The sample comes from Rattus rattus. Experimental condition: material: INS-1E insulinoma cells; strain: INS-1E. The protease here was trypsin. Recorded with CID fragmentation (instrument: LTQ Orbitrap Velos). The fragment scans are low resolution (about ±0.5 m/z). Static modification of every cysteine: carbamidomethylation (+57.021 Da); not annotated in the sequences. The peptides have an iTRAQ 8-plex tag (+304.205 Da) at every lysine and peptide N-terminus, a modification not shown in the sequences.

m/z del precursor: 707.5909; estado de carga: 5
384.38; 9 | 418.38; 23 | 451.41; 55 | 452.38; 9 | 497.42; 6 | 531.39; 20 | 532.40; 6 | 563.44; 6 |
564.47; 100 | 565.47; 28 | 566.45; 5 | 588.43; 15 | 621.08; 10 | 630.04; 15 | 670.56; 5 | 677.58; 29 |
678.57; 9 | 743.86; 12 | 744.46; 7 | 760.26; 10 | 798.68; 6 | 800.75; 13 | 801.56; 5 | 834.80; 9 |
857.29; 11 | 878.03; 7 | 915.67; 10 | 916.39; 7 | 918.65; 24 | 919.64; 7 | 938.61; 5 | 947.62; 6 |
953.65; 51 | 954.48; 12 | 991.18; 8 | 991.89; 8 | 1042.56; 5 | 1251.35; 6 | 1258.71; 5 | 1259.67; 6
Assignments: 451.41 (y1) | 564.47 (y2) | 677.58 (y3) | 418.38 (b1) | 531.39 (b2) | 588.43 (b3) | 798.68 (b5) | 1042.56 (b7) | 1258.71 (b9) | 630.04 (b9++) | 938.61 (b14++) | 1251.35 (b19++) | 452.38 (y1 M+1) | 532.40 (b2 M+1) | 565.47 (y2 M+1) | 678.57 (y3 M+1)
Match: IIGPLEDSELFNQDDFHLLENIILK
Conf.: 99%
Next best: none found
Modified residues: only the fixed ones
Error: -2.8 ppm
Bonds covered: 11 of 24
Order not fixed by the main ion series: P4-L5, E6-D7, S8-E9, L10-D14, D15-L19, E20-I22